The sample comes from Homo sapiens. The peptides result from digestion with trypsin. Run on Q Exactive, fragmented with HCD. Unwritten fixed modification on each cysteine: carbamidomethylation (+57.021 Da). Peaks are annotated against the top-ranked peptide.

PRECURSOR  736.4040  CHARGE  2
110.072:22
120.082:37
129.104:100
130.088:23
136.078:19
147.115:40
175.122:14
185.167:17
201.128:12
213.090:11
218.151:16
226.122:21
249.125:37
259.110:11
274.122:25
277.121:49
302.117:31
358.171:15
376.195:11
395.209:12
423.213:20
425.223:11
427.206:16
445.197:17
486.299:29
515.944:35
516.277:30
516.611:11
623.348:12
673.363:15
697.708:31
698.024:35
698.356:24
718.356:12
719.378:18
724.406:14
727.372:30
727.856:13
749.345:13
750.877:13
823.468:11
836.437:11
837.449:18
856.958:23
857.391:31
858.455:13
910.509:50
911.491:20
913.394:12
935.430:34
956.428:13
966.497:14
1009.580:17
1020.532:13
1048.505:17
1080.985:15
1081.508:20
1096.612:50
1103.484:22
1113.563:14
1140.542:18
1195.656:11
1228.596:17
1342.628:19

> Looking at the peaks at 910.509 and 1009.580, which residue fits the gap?
It works out to 99.071, which fits valine (V) (residue mass 99.068).

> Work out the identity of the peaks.
y1 +K = 147.115, y4 +PEL = 486.299, y6 +TH = 724.406, y7 +V = 823.468, y8 +S = 910.509, y9 +V = 1009.580, y10 +S = 1096.612, b2 +EF = 277.121, b3 +V = 376.195, y1-H2O = 129.104, y1-NH3 = 130.088, b2-H2O = 259.110, a2 = 249.125, H immonium = 110.072, F immonium = 120.082

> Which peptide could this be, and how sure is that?
EFVSVSVTHPELK
Confidence in the match: 99%

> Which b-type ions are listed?
b2 and b3.

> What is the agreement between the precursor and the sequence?
The theoretical m/z is 736.3932, which gives an error of +14.7 ppm.